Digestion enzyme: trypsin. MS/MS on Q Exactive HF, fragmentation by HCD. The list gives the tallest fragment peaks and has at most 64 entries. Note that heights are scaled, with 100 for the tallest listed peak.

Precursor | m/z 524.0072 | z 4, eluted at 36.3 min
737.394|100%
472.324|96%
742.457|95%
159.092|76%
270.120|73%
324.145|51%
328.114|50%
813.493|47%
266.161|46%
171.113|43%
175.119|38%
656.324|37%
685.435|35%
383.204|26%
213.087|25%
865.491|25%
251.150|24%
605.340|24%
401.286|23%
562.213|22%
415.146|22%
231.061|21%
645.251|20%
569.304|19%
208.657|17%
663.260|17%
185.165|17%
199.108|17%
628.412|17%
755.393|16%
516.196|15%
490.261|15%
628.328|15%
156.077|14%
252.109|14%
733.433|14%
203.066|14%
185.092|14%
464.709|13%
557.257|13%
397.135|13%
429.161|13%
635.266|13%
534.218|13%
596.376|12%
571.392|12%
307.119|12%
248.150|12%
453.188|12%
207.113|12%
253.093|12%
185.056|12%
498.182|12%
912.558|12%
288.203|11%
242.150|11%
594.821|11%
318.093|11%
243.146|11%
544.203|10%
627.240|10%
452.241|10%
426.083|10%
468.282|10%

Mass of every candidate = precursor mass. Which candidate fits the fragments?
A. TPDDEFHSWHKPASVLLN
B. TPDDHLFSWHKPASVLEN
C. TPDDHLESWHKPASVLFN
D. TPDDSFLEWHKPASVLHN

Which one? D, TPDDSFLEWHKPASVLHN.

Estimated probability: 99%
Peak assignments: 159.092: imm. W; 171.113: a2+; 199.108: b2+; 252.109: y2-H2O+; 253.093: y2-NH3+; 270.120: y2+; 318.093: internal DDS; 328.114: internal PDD; 383.204: y3+; 415.146: internal PDDS; 429.161: b4+; 452.241: internal WHK; 453.188: internal EWH; 468.282: internal PASVL; 498.182: b5-H2O+; 516.196: b5+; 562.213: internal PDDSF; 569.304: y5+; 594.821: y10++; 605.340: internal PASVLH; 635.266: a6+; 645.251: b6-H2O+; 663.260: b6+; 737.394: y7+; 865.491: y8+